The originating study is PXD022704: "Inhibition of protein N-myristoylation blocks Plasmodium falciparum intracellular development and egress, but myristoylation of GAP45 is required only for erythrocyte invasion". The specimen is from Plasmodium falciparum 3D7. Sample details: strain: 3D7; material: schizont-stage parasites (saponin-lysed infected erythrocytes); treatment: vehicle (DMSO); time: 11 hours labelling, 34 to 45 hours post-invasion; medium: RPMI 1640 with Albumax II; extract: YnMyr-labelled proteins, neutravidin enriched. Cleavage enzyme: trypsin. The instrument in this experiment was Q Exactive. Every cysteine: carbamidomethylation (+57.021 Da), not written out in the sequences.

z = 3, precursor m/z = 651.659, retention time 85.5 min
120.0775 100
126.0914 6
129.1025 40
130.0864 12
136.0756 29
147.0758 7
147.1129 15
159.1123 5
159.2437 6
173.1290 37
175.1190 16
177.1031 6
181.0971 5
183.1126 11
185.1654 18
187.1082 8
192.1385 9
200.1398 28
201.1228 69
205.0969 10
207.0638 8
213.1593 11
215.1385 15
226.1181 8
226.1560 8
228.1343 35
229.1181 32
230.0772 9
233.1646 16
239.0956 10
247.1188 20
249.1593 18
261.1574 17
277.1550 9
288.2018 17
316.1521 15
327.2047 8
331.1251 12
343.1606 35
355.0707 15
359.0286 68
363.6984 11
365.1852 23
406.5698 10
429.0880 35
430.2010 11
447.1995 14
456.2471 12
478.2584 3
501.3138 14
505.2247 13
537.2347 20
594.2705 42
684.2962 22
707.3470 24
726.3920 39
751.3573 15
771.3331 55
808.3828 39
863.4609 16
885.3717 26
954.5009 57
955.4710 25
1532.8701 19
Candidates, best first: {"LNDIVTGGDIFGFVDENK": 0.99}
Modified residues: none
Chemical formula: C87H133N21O30
Explained intensity: 19%
Bonds covered: 8 of 17
Source protein: V-type proton ATPase catalytic subunit A (vapA, Q76NM6)
Location: 136-153
Precursor neutral mass: 1951.955 Da
Residues whose order the peaks leave open: L1-N2, V5-F11, F13-V14, D15-E16
Marked peaks: y1-H2O (129.1025), y1-NH3 (130.0864), y1 (147.1129), a2 (200.1398), b2 (228.1343), y2 (261.1574), b3 (343.1606), b4 (456.2471), y4 (505.2247), y6 (751.3573), y7 (808.3828)